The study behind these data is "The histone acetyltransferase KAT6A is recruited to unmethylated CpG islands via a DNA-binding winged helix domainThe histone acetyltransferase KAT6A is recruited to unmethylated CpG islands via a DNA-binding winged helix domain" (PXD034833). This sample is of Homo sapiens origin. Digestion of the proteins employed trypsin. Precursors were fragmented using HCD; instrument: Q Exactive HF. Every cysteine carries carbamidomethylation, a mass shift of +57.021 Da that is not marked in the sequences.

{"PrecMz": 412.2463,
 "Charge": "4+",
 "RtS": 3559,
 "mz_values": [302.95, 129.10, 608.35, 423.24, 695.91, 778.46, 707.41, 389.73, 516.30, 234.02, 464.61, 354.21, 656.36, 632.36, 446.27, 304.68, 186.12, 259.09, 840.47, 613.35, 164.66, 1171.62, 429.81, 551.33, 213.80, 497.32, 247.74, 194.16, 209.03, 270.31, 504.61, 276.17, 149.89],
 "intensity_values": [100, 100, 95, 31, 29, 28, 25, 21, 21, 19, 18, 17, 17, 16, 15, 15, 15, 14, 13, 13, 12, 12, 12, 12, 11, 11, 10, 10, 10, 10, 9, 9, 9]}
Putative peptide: VGVKEELLAVGKFTR
Confidence: secure
Runners-up: none found
Theoretical neutral mass: 1644.9563 Da
Mass error: -0.1 ppm
Share of listed intensity explained: 59%
Cleavages seen: 9 of 14
Protein: Proliferation marker protein Ki-67 (MKI67, P46013)
Protein's organism: Homo sapiens
Marked peaks: a2 at 129.10, internal-GK at 186.12, internal-EE at 259.09, y2 at 276.17, y5++ at 304.68, y6++ at 354.21, y7++ at 389.73, y3 at 423.24, y8++ at 446.27, y14+++ at 516.30, y4 at 551.33, y5 at 608.35, y12++ at 695.91, y6 at 707.41, y7 at 778.46